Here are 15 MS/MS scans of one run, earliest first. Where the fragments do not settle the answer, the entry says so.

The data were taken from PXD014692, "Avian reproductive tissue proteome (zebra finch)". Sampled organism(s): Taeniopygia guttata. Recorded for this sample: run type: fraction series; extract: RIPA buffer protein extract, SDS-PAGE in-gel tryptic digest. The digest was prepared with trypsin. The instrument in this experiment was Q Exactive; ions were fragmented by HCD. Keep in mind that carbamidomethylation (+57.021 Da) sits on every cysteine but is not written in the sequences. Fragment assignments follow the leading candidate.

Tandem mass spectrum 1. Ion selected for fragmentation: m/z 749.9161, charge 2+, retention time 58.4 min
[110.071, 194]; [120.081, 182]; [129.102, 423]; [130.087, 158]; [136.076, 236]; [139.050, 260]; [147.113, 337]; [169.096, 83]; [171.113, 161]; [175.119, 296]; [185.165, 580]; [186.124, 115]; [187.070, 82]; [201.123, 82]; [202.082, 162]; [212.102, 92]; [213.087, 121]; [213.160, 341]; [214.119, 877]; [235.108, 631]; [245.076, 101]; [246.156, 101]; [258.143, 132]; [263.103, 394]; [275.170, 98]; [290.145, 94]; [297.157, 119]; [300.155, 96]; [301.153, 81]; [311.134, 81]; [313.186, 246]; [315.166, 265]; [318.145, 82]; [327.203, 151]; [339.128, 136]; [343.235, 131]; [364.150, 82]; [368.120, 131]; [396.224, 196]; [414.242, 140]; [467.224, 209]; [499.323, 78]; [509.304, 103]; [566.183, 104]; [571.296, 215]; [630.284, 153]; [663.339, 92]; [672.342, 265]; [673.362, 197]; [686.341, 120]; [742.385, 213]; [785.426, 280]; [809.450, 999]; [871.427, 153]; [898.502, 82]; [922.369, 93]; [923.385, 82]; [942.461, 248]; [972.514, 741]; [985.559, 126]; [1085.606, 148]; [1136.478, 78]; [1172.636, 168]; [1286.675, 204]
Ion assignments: {"147.113": "y1", "343.235": "y3", "809.450": "y8", "972.514": "y9", "1085.606": "y10", "1172.636": "y11", "1286.675": "y12", "213.160": "b2", "327.203": "b3", "129.102": "y1-H2O", "130.087": "y1-NH3", "396.224": "b4-H2O", "509.304": "b5-H2O", "673.362": "b6-NH3", "185.165": "a2", "297.157": "int(NSL-H2O)", "301.153": "int(VNS)", "313.186": "int(SKP)", "315.166": "int(NSL)", "339.128": "int(PD[-18.0106]GS)", "467.224": "int(PD[-18.0106]GSK)", "136.076": "immonium Y"}
ID: LVNSLYPD[-18.0106]GSKPVK
Probability correct: 70%
Could also be: LVNSLYPDGS[-18.0106]KPVK (confidence 20%); anything else (confidence 10%)
The doubt is over which residue is modified.
Species: Taeniopygia guttata

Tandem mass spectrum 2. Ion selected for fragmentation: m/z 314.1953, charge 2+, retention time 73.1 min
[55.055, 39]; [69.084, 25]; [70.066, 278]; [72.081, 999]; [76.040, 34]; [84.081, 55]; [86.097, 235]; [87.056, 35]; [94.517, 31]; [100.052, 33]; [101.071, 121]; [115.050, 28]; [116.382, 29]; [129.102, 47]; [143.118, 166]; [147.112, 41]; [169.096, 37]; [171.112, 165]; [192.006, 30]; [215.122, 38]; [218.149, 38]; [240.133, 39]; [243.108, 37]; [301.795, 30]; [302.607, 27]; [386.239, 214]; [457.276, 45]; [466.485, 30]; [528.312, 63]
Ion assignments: {"147.112": "y1", "218.149": "y2", "386.239": "y4", "457.276": "y5", "528.312": "y6", "171.112": "b2", "129.102": "y1-H2O", "143.118": "a2", "169.096": "int(AP)", "240.133": "int(AAP)", "70.066": "immonium P", "72.081": "immonium V", "84.081": "immonium K-NH3"}
ID: VAAPAAK
Probability correct: 98%
Elemental formula: C28H50N8O8 | Mass error: +1.4 ppm | Explained intensity: 73% | Bonds covered: 5 of 6 | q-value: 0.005

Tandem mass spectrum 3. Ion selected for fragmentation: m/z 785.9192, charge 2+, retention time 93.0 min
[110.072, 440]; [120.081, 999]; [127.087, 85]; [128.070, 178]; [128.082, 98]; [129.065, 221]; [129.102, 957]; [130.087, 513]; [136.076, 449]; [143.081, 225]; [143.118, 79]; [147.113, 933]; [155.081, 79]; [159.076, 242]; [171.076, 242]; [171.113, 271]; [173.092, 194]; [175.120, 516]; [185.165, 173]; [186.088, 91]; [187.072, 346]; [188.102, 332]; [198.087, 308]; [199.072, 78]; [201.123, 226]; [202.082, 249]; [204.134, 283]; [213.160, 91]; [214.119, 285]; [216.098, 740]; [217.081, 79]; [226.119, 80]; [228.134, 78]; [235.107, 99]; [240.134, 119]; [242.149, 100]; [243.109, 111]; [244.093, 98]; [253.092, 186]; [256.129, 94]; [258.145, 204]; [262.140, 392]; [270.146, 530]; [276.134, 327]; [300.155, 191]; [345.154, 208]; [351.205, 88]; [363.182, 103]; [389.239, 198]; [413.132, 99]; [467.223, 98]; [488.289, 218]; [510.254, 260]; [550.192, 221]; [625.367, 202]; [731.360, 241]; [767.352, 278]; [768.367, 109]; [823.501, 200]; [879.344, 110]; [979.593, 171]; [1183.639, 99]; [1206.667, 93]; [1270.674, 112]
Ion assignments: {"147.113": "y1", "389.239": "y3", "625.367": "y5", "823.501": "y7", "979.593": "y9", "1183.639": "y11", "1270.674": "y12", "187.072": "b2", "300.155": "b3", "129.102": "y1-H2O", "130.087": "y1-NH3", "258.145": "y2-H2O", "159.076": "a2", "110.072": "immonium H"}
ID: DAISGM[+15.9949]GVVVHVIEK isolated at M+1
Probability correct: 99%
Elemental formula: C68H116N18O22S | Explained intensity: 31% | Bonds covered: 8 of 14 | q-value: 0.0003

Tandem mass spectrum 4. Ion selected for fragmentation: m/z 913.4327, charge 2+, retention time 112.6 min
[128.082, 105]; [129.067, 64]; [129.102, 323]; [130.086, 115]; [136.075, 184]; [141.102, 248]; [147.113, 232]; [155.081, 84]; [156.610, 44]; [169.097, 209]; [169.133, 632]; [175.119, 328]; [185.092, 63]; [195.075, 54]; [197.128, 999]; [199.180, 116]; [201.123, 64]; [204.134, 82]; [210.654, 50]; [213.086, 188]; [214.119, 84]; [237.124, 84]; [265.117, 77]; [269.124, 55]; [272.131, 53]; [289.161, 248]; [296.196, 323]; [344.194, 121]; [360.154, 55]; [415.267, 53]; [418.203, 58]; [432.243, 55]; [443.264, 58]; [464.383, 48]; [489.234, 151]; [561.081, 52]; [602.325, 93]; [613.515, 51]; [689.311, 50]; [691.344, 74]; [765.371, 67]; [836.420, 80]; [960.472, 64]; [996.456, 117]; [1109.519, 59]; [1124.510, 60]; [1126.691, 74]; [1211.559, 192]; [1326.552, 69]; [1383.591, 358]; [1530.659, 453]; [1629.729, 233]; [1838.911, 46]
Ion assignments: {"175.119": "y1", "289.161": "y2", "418.203": "y3", "602.325": "y5", "836.420": "y7", "996.456": "y8", "1124.510": "y9", "1383.591": "y12", "1530.659": "y13", "1629.729": "y14", "197.128": "b2", "296.196": "b3", "443.264": "b4", "272.131": "y2-NH3", "169.133": "a2", "415.267": "a4", "344.194": "int(PVF)", "136.075": "immonium Y"}
ID: VPVFGS[+27.9949]SQCAYLAENR
Probability correct: 85%
Could also be: anything else (confidence 15%)
Elemental formula: C79H120N22O26S | Mass error: +2.4 ppm | Explained intensity: 56% | Bonds covered: 10 of 15 | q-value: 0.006

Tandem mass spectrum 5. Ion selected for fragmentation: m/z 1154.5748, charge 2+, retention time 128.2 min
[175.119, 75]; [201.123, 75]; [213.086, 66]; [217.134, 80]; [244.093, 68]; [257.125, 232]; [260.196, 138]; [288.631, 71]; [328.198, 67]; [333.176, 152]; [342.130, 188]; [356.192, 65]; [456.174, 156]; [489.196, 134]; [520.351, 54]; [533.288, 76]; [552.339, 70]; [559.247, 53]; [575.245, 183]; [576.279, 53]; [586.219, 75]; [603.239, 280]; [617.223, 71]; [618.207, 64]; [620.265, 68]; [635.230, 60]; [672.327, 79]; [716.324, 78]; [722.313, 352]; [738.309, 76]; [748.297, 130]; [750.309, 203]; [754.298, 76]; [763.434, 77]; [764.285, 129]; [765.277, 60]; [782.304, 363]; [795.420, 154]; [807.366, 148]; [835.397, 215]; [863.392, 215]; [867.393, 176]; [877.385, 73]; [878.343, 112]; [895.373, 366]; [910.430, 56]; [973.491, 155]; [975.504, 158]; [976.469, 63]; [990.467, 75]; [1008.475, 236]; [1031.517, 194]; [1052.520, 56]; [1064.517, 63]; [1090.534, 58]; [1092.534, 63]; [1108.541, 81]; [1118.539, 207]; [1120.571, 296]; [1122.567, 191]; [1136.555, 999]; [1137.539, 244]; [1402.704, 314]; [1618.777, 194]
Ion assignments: {"333.176": "y3", "533.288": "y5", "1402.704": "y13", "1618.777": "y15", "976.469": "y18^2", "1118.539": "y21^2", "257.125": "b3", "356.192": "b4", "576.279": "b6", "559.247": "b6-NH3", "672.327": "b7-NH3", "328.198": "a4"}
ID: AANVYGISEPSQESELVTVGEK isolated at M+1
Probability correct: 90%
Elemental formula: C99H159N25O38 | Explained intensity: 16% | Bonds covered: 8 of 21 | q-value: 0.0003 | Species: Taeniopygia guttata

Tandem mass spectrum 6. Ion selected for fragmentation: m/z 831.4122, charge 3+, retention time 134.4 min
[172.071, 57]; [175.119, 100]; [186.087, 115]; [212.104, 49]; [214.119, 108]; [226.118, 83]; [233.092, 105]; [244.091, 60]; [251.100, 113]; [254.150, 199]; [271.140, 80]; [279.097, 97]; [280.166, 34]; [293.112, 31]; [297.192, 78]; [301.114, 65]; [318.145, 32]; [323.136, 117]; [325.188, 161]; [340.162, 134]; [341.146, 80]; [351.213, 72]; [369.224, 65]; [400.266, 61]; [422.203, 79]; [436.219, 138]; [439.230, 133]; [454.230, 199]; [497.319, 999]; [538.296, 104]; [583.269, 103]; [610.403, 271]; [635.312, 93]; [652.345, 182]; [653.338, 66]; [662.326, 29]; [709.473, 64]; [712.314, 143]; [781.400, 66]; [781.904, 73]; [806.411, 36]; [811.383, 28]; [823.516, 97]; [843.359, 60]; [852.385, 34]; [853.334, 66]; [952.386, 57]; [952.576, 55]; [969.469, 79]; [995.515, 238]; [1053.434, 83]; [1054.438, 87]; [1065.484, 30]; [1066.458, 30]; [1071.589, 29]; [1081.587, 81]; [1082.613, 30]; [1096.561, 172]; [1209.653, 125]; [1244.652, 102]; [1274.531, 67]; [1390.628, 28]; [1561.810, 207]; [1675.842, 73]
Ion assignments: {"400.266": "y3", "497.319": "y4", "610.403": "y5", "709.473": "y6", "823.516": "y7", "1081.587": "y9", "1244.652": "y10", "1561.810": "y13", "781.400": "y13^2", "1675.842": "y14", "279.097": "b2", "297.192": "y5-NH3^2", "251.100": "a2", "226.118": "int(PAG)", "271.140": "int(GNV)", "318.145": "int(PGY)", "340.162": "int(PAGN)", "341.146": "int(DPAG)", "351.213": "int(PPR)", "439.230": "int(PAGNV)", "538.296": "int(PAGNVV)", "781.904": "y13^2 M+1"}
ID: YDPAGNVVNPGYYEENVLPPRK isolated at M+1
Probability correct: 85%
Could also be: YDPAGN[+0.9840]VVNPGYYEENVLPPRK (confidence 15%)
Deamidation and a 13C precursor both add about 1 Da.
Elemental formula: C113H167N29O35 | Explained intensity: 46% | Bonds covered: 10 of 21 | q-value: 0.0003 | Species: Taeniopygia guttata

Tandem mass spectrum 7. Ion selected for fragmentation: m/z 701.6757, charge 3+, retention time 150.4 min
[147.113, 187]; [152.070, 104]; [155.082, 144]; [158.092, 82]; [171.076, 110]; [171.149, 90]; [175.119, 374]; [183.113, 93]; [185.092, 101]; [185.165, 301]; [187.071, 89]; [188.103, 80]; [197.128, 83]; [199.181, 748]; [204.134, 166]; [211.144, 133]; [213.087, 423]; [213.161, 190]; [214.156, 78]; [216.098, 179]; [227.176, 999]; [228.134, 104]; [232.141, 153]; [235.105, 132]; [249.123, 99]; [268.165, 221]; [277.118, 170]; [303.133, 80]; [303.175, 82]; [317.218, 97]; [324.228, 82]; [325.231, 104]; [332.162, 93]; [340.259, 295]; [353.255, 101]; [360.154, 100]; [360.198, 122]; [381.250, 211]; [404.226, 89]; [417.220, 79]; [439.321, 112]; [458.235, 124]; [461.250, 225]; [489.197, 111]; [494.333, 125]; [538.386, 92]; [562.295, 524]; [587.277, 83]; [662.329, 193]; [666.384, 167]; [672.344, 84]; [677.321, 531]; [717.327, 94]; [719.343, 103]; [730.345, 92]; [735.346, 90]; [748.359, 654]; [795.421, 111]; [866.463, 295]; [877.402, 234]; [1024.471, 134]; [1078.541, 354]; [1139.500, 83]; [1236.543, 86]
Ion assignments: {"175.119": "y1", "232.141": "y2", "360.198": "y3", "461.250": "y4", "562.295": "y5", "677.321": "y6", "748.359": "y7", "877.402": "y8", "1024.471": "y9", "1139.500": "y10", "1236.543": "y11", "155.082": "b2", "268.165": "b3", "381.250": "b4", "494.333": "b5", "666.384": "b7", "795.421": "b8", "866.463": "b9", "1078.541": "b11", "158.092": "y1-NH3", "730.345": "y7-H2O", "353.255": "a4", "185.092": "int(PD-CO)", "187.071": "int(AD)", "199.181": "int(LL-CO)", "213.087": "int(PD)", "227.176": "int(LL)", "249.123": "int(FE-CO)", "277.118": "int(FE)", "340.259": "int(LLL)", "360.154": "int(PDF)", "489.197": "int(PDFE)"}
ID: PGLLLGDEAPDFEADTTQGR isolated at M+1
Probability correct: 99%
Elemental formula: C90H140N24O34 | Explained intensity: 69% | Bonds covered: 17 of 19 | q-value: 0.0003

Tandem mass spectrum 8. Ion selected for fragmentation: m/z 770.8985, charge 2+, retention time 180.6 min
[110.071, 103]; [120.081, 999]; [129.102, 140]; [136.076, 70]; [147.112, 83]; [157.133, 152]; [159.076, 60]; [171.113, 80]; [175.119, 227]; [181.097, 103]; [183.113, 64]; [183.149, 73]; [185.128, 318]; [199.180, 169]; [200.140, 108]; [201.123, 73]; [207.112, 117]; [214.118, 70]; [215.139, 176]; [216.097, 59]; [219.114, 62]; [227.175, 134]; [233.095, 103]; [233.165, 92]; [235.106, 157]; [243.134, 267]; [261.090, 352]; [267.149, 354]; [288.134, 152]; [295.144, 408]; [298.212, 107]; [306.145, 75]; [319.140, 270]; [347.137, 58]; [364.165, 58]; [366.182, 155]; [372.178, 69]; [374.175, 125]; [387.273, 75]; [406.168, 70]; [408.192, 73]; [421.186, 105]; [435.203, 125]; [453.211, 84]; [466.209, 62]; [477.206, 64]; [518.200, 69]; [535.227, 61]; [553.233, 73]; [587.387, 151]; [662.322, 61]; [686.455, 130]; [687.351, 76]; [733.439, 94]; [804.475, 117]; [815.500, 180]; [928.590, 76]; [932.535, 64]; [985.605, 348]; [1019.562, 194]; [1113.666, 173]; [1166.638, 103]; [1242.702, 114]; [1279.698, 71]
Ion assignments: {"175.119": "y1", "733.439": "y6", "804.475": "y7", "932.535": "y8", "1019.562": "y9", "1166.638": "y10", "1279.698": "y11", "261.090": "b2", "374.175": "b3", "233.095": "a2", "120.081": "immonium F"}
ID: MELFSQAFIQAVR isolated at M+1
Probability correct: 90%
Elemental formula: C70H110N18O19S | Explained intensity: 27% | Bonds covered: 7 of 12 | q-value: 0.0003 | Species: Taeniopygia guttata

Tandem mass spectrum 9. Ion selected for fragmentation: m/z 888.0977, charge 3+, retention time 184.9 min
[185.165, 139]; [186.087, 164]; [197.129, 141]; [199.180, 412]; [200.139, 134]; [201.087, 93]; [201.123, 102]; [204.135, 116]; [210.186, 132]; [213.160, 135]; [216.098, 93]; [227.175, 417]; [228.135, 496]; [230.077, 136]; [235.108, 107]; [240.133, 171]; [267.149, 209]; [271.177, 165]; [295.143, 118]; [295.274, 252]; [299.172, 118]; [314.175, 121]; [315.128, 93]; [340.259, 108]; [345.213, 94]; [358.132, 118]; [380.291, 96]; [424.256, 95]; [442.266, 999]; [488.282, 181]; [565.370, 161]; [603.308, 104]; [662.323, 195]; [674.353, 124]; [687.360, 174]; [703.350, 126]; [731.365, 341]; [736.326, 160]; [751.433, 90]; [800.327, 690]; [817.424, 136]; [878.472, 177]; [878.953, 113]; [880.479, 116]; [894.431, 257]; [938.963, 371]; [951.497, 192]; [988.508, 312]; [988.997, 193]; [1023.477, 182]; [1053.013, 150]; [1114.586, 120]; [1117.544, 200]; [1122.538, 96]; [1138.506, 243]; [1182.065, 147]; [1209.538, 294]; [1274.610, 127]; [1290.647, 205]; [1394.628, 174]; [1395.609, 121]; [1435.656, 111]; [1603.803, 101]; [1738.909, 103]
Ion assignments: {"345.213": "y3", "442.266": "y4", "817.424": "y13^2", "938.963": "y16^2", "988.508": "y17^2", "1053.013": "y18^2", "1117.544": "y19^2", "1182.065": "y20^2", "1274.610": "y23^2", "228.135": "b3", "299.172": "b4", "424.256": "y4-H2O", "674.353": "y6-H2O", "200.139": "a3", "271.177": "a4", "186.087": "int(GGA)", "315.128": "int(GGAE)"}
ID: LGGAEEEVGADALWRMFHSYPPTK isolated at M+1
Probability correct: 90%
Elemental formula: C120H177N31O36S | Explained intensity: 32% | Bonds covered: 10 of 23 | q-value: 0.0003 | Species: Taeniopygia guttata

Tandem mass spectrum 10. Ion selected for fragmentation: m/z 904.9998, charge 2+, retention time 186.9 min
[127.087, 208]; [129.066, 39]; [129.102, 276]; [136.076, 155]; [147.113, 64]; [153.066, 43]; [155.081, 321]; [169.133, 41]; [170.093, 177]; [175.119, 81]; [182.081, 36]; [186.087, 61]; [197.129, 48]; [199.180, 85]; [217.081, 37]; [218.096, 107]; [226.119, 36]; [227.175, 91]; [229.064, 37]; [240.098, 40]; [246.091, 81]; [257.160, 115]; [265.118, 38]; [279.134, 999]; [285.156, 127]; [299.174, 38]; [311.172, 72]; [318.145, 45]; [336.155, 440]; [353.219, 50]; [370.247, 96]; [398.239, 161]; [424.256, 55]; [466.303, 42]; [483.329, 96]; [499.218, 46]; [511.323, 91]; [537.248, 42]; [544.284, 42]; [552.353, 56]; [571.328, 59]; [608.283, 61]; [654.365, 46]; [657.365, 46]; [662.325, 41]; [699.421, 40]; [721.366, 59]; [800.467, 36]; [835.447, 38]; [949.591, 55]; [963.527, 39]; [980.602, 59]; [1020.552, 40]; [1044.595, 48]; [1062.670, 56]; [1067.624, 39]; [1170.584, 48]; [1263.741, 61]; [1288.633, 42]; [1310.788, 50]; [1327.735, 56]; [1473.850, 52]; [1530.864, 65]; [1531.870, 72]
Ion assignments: {"182.081": "y1", "279.134": "y2", "336.155": "y3", "499.218": "y4", "1170.584": "y11", "129.066": "b2", "186.087": "b3", "285.156": "b4", "398.239": "b5", "511.323": "b6", "949.591": "b11", "1062.670": "b12", "1310.788": "b14", "1473.850": "b15", "1530.864": "b16", "318.145": "y3-H2O", "257.160": "a4", "370.247": "a5", "483.329": "a6", "127.087": "int(PG-CO)", "155.081": "int(PG)", "199.180": "int(LL-CO)", "227.175": "int(LL)", "265.118": "int(TY)", "311.172": "int(PGGV)", "424.256": "int(PGGVL)", "571.328": "int(PGGVLF)", "136.076": "immonium Y", "1531.870": "b16 M+1"}
ID: GAGVLLKPGGVLFTYGPY
Probability correct: 99%
Elemental formula: C88H133N19O22 | Mass error: -1.2 ppm | Explained intensity: 65% | Bonds covered: 12 of 17 | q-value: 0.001 | Species: Taeniopygia guttata

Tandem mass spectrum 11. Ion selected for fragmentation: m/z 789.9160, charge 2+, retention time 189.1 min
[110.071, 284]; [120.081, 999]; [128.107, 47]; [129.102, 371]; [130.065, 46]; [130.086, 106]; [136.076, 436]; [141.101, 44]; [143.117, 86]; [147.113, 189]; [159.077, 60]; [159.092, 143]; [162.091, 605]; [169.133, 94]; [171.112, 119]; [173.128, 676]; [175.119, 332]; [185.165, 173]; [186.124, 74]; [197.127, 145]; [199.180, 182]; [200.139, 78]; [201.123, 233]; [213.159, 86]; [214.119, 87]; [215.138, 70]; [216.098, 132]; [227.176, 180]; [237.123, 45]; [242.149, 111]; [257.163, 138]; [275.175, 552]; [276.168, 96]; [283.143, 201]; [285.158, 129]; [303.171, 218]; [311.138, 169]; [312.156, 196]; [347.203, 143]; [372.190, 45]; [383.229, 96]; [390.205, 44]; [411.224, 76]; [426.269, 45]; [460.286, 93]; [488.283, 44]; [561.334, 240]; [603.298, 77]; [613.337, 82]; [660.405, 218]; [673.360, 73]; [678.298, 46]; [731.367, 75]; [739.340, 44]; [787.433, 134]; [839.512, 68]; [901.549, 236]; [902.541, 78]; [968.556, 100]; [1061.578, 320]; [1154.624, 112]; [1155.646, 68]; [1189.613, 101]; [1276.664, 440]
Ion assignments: {"175.119": "y1", "276.168": "y2", "347.203": "y3", "460.286": "y4", "561.334": "y5", "660.405": "y6", "901.549": "y8", "1061.578": "y9", "1189.613": "y10", "1276.664": "y11", "303.171": "b2", "390.205": "b3", "678.298": "b5", "285.158": "b2-H2O", "372.190": "b3-H2O", "162.091": "a1", "275.175": "a2", "173.128": "int(LS-CO)", "197.127": "int(TL-H2O)", "201.123": "int(LS)", "215.138": "int(TL)", "216.098": "int(SQ)", "242.149": "int(LQ)", "120.081": "immonium F"}
ID: [+42.0106]-FLSQCLQVTLATR
Probability correct: 70%
Could also be: anything else (confidence 30%)

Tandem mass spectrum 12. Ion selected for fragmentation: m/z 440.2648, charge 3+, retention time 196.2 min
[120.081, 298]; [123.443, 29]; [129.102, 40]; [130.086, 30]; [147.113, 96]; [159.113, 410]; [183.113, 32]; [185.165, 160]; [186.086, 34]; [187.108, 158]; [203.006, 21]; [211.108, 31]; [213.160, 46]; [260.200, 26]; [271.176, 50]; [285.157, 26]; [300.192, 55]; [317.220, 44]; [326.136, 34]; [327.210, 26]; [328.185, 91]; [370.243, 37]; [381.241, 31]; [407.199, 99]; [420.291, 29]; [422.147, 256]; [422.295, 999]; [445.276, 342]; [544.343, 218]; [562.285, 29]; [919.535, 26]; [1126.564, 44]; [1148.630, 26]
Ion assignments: {"147.113": "y1", "260.200": "y2", "317.220": "y3", "159.113": "y3^2", "445.276": "y5", "544.343": "y6", "919.535": "y9", "187.108": "b2", "300.192": "b3", "129.102": "y1-H2O", "130.086": "y1-NH3", "370.243": "y4-H2O", "185.165": "int(VL-CO)", "186.086": "int(GAG)", "213.160": "int(VL)", "285.157": "int(VGAG)", "328.185": "int(LVD)", "120.081": "immonium F"}
ID: SVLVDFLVGAGLK isolated at M+1
Probability correct: 99%
Elemental formula: C62H104N14O17 | Explained intensity: 55% | Bonds covered: 8 of 12 | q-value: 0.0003 | Species: Taeniopygia guttata

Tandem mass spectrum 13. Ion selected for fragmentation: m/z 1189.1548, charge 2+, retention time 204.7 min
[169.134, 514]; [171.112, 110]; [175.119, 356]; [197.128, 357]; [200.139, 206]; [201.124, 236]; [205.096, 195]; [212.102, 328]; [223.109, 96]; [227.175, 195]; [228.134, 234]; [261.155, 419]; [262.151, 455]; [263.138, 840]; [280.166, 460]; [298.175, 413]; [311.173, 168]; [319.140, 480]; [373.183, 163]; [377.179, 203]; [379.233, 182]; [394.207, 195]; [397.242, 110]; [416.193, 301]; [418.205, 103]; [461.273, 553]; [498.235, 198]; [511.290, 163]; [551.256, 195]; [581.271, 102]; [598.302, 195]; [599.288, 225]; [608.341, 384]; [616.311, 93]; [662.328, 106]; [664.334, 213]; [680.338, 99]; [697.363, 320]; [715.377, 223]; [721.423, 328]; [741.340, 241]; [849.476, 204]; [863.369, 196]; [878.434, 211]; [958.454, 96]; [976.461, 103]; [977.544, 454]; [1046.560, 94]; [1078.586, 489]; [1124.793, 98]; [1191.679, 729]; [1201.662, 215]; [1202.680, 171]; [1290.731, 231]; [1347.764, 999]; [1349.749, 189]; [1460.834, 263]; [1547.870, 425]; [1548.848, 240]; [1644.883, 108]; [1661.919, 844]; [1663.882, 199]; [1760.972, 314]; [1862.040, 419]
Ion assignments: {"261.155": "y2", "461.273": "y4", "608.341": "y5", "721.423": "y6", "849.476": "y7", "977.544": "y9", "1078.586": "y10", "1191.679": "y11", "1290.731": "y12", "1347.764": "y13", "1460.834": "y14", "1547.870": "y15", "1661.919": "y16", "1760.972": "y17", "1862.040": "y18", "205.096": "b2", "319.140": "b3", "416.193": "b4", "616.311": "b6", "715.377": "b7", "1644.883": "y16-NH3", "498.235": "b5-NH3", "598.302": "b6-H2O", "599.288": "b6-NH3", "697.363": "b7-H2O", "169.134": "int(PV-CO)", "171.112": "int(LG)", "197.128": "int(PV)", "200.139": "int(LN-CO)", "201.124": "int(VT)", "212.102": "int(NP)", "228.134": "int(LN)", "280.166": "int(PVT-H2O)", "298.175": "int(PVT)", "311.173": "int(NPV)", "397.242": "int(PVTV)", "511.290": "int(PVTVN)"}
ID: GFNPVTVNSLGVLTGAQLFSLNK isolated at M+1
Probability correct: 99%
Elemental formula: C108H174N28O32 | Explained intensity: 70% | Bonds covered: 18 of 22 | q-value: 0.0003 | Species: Taeniopygia guttata

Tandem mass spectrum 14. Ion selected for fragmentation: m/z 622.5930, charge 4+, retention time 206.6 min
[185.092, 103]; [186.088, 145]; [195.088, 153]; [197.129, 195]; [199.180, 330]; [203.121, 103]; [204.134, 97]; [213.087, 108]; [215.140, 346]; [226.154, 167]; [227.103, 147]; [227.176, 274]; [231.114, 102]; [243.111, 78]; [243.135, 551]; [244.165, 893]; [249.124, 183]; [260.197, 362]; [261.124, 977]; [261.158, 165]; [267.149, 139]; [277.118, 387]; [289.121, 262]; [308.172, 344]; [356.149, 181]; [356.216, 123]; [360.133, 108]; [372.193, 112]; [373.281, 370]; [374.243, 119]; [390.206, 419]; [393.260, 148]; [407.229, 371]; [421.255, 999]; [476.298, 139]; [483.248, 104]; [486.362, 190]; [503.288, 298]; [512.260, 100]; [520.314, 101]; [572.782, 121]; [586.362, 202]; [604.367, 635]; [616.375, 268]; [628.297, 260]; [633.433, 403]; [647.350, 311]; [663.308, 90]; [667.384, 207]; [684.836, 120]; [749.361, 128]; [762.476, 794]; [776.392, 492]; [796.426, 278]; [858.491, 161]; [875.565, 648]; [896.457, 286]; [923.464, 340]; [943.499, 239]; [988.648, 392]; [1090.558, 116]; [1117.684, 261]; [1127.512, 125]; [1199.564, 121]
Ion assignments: no ion series assigned
ID: none found

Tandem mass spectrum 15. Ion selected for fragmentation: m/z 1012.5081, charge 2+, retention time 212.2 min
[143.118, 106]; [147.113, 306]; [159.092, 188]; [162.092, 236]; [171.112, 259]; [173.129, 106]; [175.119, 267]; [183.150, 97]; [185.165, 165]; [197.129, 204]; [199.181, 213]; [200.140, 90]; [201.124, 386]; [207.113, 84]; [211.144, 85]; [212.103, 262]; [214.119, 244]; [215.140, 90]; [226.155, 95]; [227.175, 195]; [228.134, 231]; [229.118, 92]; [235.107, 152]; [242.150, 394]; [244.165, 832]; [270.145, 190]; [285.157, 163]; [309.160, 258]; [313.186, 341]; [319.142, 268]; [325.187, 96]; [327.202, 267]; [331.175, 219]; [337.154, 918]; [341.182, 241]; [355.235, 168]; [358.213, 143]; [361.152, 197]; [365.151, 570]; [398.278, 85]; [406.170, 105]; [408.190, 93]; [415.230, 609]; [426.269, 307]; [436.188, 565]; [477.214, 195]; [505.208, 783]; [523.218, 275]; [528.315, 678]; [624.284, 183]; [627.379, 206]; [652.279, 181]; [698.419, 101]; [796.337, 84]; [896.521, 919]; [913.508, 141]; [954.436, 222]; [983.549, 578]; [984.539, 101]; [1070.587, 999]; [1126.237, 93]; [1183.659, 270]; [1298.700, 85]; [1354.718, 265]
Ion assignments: {"147.113": "y1", "244.165": "y2", "358.213": "y3", "415.230": "y4", "627.379": "y6", "698.419": "y7", "896.521": "y9", "983.549": "y10", "1070.587": "y11", "1183.659": "y12", "1354.718": "y14", "408.190": "b3", "523.218": "b4", "954.436": "b8", "226.155": "y2-H2O", "341.182": "y3-NH3", "505.208": "b4-H2O", "652.279": "b5-H2O", "173.129": "int(LS-CO)", "200.140": "int(NL-CO)", "201.124": "int(LS)", "207.113": "int(FS-CO)", "212.103": "int(NP)", "228.134": "int(NL)", "235.107": "int(FS)", "270.145": "int(PTA)", "285.157": "int(GNL)", "319.142": "int(FGN)"}
ID: [+26.0157]-FFSDFGNLSSPTAIVGNPK
Probability correct: 80%
Could also be: anything else (confidence 20%)